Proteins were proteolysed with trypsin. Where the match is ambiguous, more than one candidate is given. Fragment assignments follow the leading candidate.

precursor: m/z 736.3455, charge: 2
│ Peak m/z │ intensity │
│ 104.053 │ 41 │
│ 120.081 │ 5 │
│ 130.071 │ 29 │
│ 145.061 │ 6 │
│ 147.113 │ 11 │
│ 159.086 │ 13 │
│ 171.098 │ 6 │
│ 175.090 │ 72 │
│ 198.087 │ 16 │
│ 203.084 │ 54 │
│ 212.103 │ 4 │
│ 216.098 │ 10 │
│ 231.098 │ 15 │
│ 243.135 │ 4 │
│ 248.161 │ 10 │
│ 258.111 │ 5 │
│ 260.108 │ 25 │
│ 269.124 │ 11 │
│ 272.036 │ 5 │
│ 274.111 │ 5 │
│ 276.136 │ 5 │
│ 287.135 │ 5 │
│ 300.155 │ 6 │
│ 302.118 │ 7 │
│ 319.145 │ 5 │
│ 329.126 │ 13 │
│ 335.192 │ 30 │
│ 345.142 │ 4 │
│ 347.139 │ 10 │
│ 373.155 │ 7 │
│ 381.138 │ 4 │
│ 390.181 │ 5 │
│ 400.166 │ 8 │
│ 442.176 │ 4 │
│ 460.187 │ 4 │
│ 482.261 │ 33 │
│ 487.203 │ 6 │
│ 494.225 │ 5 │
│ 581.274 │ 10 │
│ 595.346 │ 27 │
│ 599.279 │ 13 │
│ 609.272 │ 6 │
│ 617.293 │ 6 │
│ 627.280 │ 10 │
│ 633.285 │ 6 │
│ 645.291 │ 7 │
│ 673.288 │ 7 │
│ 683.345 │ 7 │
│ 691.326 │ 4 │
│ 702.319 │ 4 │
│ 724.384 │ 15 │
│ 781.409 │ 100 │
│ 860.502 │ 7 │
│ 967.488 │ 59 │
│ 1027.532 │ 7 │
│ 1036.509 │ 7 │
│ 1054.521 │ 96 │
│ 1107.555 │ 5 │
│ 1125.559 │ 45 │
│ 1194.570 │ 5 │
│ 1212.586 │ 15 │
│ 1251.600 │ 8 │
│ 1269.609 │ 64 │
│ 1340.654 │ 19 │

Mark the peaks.
imm(M) (104.05), imm(F) (120.08), GS internal (145.06), y1+ (147.11), a2+ (175.09), AGS-H2O internal (198.09), b2+ (203.08), AGS internal (216.10), EL internal (243.14), y2+ (248.16), b3+ (260.11), AGSA internal (287.14), GEL internal (300.16), a4+ (319.15), b4-H2O+ (329.13), y3+ (335.19), b4+ (347.14), b5-H2O+ (400.17), y4+ (482.26), b6-H2O+ (487.20), y5+ (595.35), y6+ (724.38), y7+ (781.41), y8+ (967.49), y9-H2O+ (1036.51), y9+ (1054.52), y10-H2O+ (1107.56), y10+ (1125.56), y11-H2O+ (1194.57), y11+ (1212.59), y12-H2O+ (1251.60), y12+ (1269.61), y13+ (1340.65)

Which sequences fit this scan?
MAGSASWGELFSTK
Estimated confidence: 0.99
Could also be: none found

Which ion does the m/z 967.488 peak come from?
The identity of the m/z 967.488 peak is y8+: the last 8 residues (WGELFSTK), charge 1+.

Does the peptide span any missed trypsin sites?
None were missed.

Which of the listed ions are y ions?
y1, y2, y3, y4, y5, y6, y7, y8, y9, y10, y11, y12 and y13.